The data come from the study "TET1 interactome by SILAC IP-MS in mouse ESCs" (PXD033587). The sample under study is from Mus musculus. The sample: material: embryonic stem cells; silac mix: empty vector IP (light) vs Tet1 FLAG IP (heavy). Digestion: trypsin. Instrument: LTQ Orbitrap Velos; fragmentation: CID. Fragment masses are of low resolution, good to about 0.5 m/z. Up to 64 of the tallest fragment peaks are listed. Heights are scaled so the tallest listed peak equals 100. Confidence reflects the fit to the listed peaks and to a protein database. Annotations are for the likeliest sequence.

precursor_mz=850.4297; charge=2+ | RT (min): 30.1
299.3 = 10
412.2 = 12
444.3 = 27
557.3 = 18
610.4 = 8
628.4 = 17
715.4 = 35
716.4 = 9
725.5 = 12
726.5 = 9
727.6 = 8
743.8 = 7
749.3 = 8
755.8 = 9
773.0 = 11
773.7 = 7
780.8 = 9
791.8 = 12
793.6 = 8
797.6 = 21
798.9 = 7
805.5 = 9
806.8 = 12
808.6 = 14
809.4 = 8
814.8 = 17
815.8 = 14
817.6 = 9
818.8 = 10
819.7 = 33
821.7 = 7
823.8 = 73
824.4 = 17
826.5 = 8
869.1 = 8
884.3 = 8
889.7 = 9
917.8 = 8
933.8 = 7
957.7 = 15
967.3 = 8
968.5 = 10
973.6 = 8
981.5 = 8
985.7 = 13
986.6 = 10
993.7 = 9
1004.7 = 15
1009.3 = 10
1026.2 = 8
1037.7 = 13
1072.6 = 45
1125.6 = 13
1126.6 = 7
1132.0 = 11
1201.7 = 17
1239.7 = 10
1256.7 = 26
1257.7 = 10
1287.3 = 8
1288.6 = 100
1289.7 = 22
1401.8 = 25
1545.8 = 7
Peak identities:
* 444.3 = y4
* 557.3 = y5
* 715.4 = y7
* 957.7 = y9
* 1072.6 = y10
* 1201.7 = y11
* 1288.6 = y12
* 1401.8 = y13
* 299.3 = b3
* 412.2 = b4
* 985.7 = b9
* 1256.7 = b12
* 1545.8 = b15
* 826.5 = y8-18
* 725.5 = b7-18
* 968.5 = b9-17
* 1125.6 = b11-18
* 1239.7 = b12-17
* 610.4 = b6-18 or y6-18
* 628.4 = y6 or b6
* 716.4 = y7 iso1
* 1257.7 = b12 iso1
* 1289.7 = y12 iso1
Best candidate: ANLISEDIESAISDSK[+8.0142], 99%
Molecular formula: C64[13C]6H118N16[15N]2O30
Monoisotopic mass: 1698.8403 Da
Precursor error: +2.7 ppm
Bonds covered: 9 of 15
Protein's organism: Mus musculus
Precursor neutral mass: 1698.845 Da
Residues whose order the peaks leave open: A1-L3, I8-E9, S10-A11, S13-S15